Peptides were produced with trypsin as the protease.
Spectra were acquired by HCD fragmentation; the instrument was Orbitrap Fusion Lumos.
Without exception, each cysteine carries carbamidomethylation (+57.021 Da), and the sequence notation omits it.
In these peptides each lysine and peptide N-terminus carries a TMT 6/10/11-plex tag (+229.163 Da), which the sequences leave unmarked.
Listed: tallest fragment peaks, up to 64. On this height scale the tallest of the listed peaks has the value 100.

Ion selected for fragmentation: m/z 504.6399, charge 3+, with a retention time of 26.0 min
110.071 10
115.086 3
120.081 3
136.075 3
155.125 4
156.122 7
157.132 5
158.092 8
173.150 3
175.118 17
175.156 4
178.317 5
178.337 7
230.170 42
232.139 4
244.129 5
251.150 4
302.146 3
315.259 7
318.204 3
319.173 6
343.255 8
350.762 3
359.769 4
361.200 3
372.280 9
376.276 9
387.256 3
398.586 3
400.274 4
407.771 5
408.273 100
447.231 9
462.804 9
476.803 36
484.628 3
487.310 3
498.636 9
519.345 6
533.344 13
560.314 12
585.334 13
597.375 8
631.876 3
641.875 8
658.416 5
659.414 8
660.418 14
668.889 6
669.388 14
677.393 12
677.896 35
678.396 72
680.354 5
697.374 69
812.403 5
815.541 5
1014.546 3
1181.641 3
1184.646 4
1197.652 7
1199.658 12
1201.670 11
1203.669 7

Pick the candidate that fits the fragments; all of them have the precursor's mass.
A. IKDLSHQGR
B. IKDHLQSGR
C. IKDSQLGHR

B, i.e. IKDHLQSGR. Count the b and y ions that match: 10 for A, 15 for B and 9 for C.

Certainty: 0.99
Fragment assignments: 110.071 Imm-H | 158.092 y1-NH3 | 175.118 y1 | 230.170 whole tag | 232.139 y2 | 251.150 internal HL | 302.146 y3-NH3 | 315.259 a1 | 319.173 y3 | 343.255 b1 | 350.762 b2²⁺ | 408.273 b3²⁺ | 447.231 y4 | 476.803 b4²⁺ | 498.636 precursor-H2O³⁺ | 533.344 b5²⁺ | 560.314 y5 | 585.334 y8²⁺ | 597.375 b6²⁺ | 680.354 y6-NH3 | 697.374 y6 | 812.403 y7 | 815.541 b3